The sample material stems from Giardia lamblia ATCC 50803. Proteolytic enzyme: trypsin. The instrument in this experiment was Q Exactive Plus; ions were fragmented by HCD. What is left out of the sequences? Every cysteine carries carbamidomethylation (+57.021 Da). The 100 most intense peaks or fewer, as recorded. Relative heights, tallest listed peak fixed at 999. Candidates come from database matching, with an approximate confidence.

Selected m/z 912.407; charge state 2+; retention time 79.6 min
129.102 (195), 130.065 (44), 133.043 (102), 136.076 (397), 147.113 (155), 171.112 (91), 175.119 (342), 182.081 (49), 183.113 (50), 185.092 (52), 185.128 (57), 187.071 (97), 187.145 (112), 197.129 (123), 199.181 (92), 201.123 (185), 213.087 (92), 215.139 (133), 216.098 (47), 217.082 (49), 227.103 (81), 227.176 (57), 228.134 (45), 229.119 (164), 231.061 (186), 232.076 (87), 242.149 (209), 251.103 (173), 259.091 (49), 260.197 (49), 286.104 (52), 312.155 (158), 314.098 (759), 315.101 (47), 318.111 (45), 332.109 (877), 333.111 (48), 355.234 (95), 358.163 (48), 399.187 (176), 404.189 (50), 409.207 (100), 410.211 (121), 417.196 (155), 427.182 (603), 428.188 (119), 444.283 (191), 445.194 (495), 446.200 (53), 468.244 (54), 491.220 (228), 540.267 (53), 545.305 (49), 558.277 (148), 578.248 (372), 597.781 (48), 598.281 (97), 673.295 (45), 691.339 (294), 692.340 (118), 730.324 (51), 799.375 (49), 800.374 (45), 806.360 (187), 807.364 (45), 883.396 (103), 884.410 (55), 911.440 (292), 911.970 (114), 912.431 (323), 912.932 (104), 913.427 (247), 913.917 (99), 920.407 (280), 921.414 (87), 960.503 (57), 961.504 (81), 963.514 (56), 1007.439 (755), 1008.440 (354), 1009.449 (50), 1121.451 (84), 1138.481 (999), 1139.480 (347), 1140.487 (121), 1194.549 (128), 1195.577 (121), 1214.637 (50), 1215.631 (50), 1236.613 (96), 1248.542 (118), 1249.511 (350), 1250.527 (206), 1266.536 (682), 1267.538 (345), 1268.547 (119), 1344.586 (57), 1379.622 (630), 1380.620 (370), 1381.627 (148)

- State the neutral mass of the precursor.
  That works out to 1822.799 Da: (m/z − 1.00728) × 2.

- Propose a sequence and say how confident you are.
  DDTILQMSNDLSSNDR (confidence 99%)

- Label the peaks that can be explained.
  175.119 y1 | 183.113 internal-LS-H2O | 187.145 internal-TI-CO | 197.129 internal-TI-H2O | 199.181 internal-IL-CO | 201.123 internal-LS | 215.139 internal-TI | 217.082 internal-DT | 227.176 internal-IL | 229.119 internal-DL | 231.061 b2 | 242.149 internal-LQ | 314.098 b3-H2O | 315.101 b3-H2O M+1 | 332.109 b3 | 333.111 b3 M+1 | 355.234 internal-ILQ | 404.189 y3 | 417.196 a4 | 427.182 b4-H2O | 428.188 b4-H2O M+1 | 445.194 b4 | 446.200 b4 M+1 | 491.220 y4 | 540.267 b5-H2O | 558.277 b5 | 578.248 y5 | 691.339 y6 | 692.340 y6 M+1 | 806.360 y7 | 807.364 y7 M+1 | 920.407 y8 | 921.414 y8 M+1 | 1007.439 y9 | 1008.440 y9 M+1 | 1009.449 y9 M+2 | 1121.451 y10-NH3 | 1138.481 y10 | 1139.480 y10 M+1 | 1140.487 y10 M+2 | 1249.511 y11-NH3 | 1266.536 y11 | 1267.538 y11 M+1 | 1268.547 y11 M+2 | 1379.622 y12 | 1380.620 y12 M+1 | 1381.627 y12 M+2

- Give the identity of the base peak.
  The m/z 1138.481 peak is y10, meaning the last 10 residues (MSNDLSSNDR), charge 1+.

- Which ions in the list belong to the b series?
  b2, b3, b4 and b5.

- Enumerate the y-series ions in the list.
  y1, y3, y4, y5, y6, y7, y8, y9, y10, y11 and y12.

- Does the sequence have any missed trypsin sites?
  It has none.